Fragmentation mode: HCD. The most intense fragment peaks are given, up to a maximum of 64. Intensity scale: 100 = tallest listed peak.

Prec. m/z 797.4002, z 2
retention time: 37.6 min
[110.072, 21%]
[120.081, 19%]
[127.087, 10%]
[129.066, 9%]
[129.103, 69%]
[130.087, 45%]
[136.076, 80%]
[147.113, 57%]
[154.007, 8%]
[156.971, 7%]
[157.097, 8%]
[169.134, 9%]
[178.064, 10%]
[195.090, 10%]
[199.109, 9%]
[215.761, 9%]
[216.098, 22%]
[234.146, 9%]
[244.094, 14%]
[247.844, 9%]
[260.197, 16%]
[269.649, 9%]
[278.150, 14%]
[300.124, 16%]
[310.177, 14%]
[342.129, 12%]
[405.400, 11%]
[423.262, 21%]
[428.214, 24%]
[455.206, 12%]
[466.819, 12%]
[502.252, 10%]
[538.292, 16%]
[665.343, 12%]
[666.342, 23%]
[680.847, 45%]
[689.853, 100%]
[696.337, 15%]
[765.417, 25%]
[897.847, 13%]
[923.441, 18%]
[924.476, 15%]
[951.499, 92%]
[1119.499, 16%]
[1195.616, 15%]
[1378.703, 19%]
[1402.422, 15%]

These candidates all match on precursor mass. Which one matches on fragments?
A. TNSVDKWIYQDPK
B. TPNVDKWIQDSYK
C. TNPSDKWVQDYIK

Answer: C (TNPSDKWVQDYIK).

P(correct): 99%
Fragment assignments:
m/z 689.853: y11++
m/z 951.499: y7
m/z 136.076: imm. Y
m/z 129.103: y1-H2O
m/z 147.113: y1
m/z 130.087: y1-NH3
m/z 680.847: y11-H2O++
m/z 765.417: y6
m/z 428.214: int. PSDK
m/z 666.342: y5
m/z 216.098: b2
m/z 423.262: y3
m/z 1378.703: y11
m/z 260.197: y2
m/z 538.292: y4
m/z 244.094: int. QD